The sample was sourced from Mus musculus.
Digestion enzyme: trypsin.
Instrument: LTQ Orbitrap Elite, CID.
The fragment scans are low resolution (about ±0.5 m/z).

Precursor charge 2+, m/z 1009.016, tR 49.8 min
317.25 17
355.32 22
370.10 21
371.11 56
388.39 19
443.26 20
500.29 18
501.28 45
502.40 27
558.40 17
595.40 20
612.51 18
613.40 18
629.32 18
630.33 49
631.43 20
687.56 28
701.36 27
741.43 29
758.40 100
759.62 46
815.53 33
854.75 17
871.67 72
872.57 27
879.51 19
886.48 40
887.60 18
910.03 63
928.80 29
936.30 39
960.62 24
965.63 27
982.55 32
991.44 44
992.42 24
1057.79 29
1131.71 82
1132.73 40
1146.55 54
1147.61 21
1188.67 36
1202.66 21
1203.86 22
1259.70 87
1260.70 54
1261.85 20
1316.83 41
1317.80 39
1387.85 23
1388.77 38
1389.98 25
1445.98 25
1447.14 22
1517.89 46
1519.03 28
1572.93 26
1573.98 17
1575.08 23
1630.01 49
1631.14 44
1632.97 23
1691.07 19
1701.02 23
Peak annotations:
388.39	y3+
501.28	y4+
871.67	y7+
1131.71	y9+
1259.70	y10+
1388.77	y11+
1517.89	y12+
1632.97	y13+
500.29	b4+
629.32	b5+
886.48	b7+
1146.55	b9+
1387.85	b11+
1630.01	b13+
815.53	b13++
879.51	b14++
612.51	y5-H2O+ or b5-NH3+
741.43	b6-NH3+ or y6-NH3+
758.40	b6+ or y6+
936.30	b15++ or y15-H2O++
872.57	y7+ isotope
887.60	b7+ isotope
1132.73	y9+ isotope
1147.61	b9+ isotope
1260.70	y10+ isotope
1519.03	y12+ isotope
1631.14	b13+ isotope
Call: [Carbamidomethyl]-AQKDEEKMEIQEIQLK (toss-up); or AQK[Carbamidomethyl]DEEKMEIQEIQLK (long shot)
The fragments leave the site open.
Precursor neutral mass: 2016.017 Da